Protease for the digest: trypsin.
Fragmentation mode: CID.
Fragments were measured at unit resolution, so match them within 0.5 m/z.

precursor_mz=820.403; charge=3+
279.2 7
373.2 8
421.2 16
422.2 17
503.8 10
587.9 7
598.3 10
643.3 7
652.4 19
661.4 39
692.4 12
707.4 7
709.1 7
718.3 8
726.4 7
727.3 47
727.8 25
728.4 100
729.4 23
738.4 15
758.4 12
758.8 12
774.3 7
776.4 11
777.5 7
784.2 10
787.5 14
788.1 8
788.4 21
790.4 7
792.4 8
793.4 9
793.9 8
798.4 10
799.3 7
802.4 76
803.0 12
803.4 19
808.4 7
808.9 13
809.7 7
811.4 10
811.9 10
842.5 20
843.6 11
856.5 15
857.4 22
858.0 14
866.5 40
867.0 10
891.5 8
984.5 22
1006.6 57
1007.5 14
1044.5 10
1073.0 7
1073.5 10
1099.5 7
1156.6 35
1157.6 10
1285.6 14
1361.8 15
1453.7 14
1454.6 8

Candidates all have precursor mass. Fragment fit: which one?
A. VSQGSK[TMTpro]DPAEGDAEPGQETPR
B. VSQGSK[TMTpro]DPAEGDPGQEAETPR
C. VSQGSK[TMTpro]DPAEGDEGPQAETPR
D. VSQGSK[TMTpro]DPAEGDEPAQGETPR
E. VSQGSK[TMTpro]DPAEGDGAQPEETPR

Answer: E
Count the b and y ions that match: 18 for A, 16 for B, 18 for C, 18 for D and 20 for E.

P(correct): 0.99
Ions assigned:
y6: 728.4
b14^2: 802.4
b7: 1006.6
y14^2: 727.3
b15^2: 866.5
y11: 1156.6
y6 13C: 729.4
b15-H2O^2: 857.4
y9: 984.5
b10^2: 652.4
y7: 856.5
b12^2: 738.4
b7 13C: 1007.5
y14: 1453.7
y20^3: 787.5
y12: 1285.6
y17^2 or b18^2: 1044.5
y11 13C: 1157.6
b7^2: 503.8
b14-H2O^2: 793.4
b6: 891.5
y14 13C: 1454.6
y3: 373.2
y10: 1099.5
b9^2: 587.9
y18^2: 1073.0